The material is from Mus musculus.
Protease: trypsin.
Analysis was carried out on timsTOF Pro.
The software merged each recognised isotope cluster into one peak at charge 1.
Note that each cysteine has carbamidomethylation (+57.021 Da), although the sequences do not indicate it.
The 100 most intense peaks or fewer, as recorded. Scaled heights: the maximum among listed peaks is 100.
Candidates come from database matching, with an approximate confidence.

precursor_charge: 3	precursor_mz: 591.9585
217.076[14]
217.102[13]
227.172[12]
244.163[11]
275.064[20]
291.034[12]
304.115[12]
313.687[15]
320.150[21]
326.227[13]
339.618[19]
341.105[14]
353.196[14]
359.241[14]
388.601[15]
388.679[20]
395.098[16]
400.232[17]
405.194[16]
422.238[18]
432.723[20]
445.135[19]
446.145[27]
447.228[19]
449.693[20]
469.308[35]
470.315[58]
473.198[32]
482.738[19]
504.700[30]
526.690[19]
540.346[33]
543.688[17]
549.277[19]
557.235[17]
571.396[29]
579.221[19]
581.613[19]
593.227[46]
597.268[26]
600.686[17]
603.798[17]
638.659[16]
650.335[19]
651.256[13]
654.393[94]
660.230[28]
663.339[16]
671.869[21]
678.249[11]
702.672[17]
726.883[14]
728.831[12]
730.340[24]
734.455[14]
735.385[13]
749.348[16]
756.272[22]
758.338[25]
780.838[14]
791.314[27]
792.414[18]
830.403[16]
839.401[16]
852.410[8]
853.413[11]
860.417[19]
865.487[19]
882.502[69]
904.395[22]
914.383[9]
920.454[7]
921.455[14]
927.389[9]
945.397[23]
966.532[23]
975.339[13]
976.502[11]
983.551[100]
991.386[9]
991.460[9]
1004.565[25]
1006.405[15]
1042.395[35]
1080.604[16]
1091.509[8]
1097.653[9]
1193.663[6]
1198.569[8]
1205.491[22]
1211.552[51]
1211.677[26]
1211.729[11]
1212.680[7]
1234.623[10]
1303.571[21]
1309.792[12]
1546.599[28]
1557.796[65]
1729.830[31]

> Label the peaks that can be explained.
244.163 → y2
469.308 → y4
540.346 → y5
654.393 → y6
882.502 → y8
983.551 → y9
1211.677 → y11
671.869 → y12²⁺
1557.796 → y14
304.115 → b3
678.249 → b6
791.314 → b7
865.487 → y8-NH3
966.532 → y9-NH3
1193.663 → y11-H2O
663.339 → y12-NH3²⁺
726.883 → y13-H2O²⁺
660.230 → b6-H2O
1212.680 → y11+i

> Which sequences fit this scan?
SESQMDITDINAPKPK
Estimated confidence: confident
Runners-up: none

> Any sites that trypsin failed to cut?
No missed sites.

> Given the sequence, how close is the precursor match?
Against the calculated m/z of 591.9611, the error is -4.4 ppm.

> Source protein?
Neprilysin (Mme, Q61391), residues 4 to 19.

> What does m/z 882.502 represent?
Peak at m/z 882.502, assigned y8: the last 8 residues (DINAPKPK), charge 1+.